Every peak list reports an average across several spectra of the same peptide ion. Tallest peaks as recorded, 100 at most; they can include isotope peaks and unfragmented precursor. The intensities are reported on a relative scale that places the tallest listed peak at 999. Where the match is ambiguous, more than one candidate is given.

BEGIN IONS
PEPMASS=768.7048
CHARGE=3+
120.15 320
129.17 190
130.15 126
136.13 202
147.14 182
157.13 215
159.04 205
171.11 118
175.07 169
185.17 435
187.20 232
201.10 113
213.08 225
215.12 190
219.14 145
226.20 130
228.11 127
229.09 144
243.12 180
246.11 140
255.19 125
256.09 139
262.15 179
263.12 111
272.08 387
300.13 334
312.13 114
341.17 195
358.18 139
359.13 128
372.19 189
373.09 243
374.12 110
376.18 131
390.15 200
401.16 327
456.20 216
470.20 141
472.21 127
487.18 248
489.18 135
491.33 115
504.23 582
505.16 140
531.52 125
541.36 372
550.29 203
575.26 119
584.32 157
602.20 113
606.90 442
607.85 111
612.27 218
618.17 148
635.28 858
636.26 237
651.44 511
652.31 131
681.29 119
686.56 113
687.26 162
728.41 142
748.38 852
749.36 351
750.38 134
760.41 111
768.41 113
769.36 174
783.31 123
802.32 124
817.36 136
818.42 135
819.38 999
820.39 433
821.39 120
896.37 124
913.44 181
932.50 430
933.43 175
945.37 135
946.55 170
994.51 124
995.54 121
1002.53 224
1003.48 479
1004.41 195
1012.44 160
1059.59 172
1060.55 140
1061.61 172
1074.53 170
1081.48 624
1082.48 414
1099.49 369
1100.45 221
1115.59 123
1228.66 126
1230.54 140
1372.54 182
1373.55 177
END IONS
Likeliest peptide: WLTPNEDGVSMAALALMNQDK (confidence 99%)
Mods: none
Calculated mass: 2303.0926 Da
Share of listed intensity explained: 58%
Cleavages seen: 17 of 20
From protein: Caffeic acid 3-O-methyltransferase (COMT, Q06509)
Position in protein: 115-135
Stretches of unproven order: P4-N5, E6-G8
Ion assignments:
- y1, 147.14
- y2, 262.15
- y3, 390.15
- y4, 504.23
- y5, 635.28
- y6, 748.38
- y7, 819.38
- y8, 932.50
- y9, 1003.48
- y10, 1074.53
- y20 2+, 1059.59
- b2, 300.13
- b3, 401.16
- b5, 612.27
- b8, 913.44
- b9, 1012.44
- b10, 1099.49
- b10 2+, 550.29
- b11, 1230.54
- b12 2+, 651.44
- b13, 1372.54
- y3-H2O, 372.19
- y4-NH3, 487.18
- y7-NH3, 802.32
- b8-NH3, 896.37
- b10-H2O, 1081.48
- b10-H2O 2+, 541.36
- b11-H2O 2+, 606.90
- a2, 272.08
- a5, 584.32
- imm. W, 159.04
- y4 isotope, 505.16
- y5 isotope, 636.26
- y6 isotope, 749.36
- y7 isotope, 820.39
- y8 isotope, 933.43
- y9 isotope, 1004.41
- b10-H2O isotope, 1082.48
- b10 isotope, 1100.45
- b13 isotope, 1373.55

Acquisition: Sampled organism(s): Zea mays. The spectra were recorded with HCD fragmentation. Fragments were measured at unit resolution, so match them within 0.5 m/z.